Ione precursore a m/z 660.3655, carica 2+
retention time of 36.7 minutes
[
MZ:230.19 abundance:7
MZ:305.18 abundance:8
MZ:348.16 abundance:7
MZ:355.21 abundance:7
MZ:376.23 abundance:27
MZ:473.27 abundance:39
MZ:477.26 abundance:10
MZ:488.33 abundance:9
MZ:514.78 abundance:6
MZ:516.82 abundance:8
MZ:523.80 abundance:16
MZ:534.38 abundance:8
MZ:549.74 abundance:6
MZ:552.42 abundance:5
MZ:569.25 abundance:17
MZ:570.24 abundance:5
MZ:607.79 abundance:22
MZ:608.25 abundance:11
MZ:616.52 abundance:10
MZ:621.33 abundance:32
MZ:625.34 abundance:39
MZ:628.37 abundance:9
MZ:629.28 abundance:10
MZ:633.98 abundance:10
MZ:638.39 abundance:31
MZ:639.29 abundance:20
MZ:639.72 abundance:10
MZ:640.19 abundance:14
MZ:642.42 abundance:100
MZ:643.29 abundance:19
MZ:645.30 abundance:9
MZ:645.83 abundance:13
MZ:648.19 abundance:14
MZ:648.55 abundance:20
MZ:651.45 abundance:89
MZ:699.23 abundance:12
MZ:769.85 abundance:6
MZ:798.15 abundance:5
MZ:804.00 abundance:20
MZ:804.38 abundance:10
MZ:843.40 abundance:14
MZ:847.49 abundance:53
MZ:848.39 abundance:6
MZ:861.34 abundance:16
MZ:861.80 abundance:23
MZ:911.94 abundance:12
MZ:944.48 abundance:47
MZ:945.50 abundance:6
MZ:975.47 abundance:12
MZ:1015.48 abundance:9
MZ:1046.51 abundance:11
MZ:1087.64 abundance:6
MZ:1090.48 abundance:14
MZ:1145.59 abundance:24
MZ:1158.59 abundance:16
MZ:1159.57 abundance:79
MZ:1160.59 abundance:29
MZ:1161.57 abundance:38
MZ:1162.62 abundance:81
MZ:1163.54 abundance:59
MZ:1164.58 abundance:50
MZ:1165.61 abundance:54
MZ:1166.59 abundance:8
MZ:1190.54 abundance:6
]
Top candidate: [TMTpro]-ATGSPEQAVR
Confidence: 99%
Modified residues: a TMTpro tag on the N-terminus
Theoretical neutral mass: 1318.7166 Da
Error: -0.1 ppm
Matched intensity: 28%
Bonds covered: 8 of 9
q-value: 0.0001
Source protein: Glycogen debranching enzyme (KY5_2555c, A0A291Q7W4)
Organism: Streptomyces formicae
Measured neutral mass: 1318.716 Da
Peak assignments: 473.27: y4 | 699.23: y6 | 843.40: y8 | 944.48: y9 | 376.23: b1 | 477.26: b2 | 534.38: b3 | 621.33: b4 | 847.49: b6 | 975.47: b7 | 1046.51: b8 | 1145.59: b9 | 348.16: a1 | 651.45: precursor-H2O++ | 848.39: b6 13C | 945.50: y9 13C

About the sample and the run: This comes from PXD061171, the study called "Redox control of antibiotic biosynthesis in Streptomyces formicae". Sample: Streptomyces formicae. Sample conditions: material: whole-cell biomass; medium: SFM agar; time: 5 days growth. Proteolytic enzyme: trypsin. Mass spectrometer Orbitrap Eclipse, fragmentation CID. MS2 resolution: low (0.5 m/z tolerance).